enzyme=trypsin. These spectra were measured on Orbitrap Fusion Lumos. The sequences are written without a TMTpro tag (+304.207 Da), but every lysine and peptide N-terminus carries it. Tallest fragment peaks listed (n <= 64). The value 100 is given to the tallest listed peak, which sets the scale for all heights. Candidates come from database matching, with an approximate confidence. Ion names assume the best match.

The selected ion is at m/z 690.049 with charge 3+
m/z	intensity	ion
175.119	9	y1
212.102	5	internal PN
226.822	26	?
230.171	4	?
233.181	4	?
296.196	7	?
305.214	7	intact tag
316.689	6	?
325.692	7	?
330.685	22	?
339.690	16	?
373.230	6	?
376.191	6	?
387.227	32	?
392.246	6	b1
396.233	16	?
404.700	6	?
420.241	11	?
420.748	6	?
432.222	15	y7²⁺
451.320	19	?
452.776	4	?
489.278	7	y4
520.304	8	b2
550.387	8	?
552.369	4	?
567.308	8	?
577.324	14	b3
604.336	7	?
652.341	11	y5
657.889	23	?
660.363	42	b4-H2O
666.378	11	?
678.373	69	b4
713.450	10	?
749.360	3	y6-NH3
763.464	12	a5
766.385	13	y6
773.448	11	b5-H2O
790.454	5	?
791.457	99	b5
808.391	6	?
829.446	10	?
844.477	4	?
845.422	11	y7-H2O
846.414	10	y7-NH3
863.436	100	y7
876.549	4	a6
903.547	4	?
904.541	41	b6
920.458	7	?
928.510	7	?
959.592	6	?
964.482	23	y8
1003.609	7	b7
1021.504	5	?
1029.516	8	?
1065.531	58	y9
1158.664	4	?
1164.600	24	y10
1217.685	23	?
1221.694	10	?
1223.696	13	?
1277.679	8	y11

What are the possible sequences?
1. SQGTLLVTTPNYSNLR	firm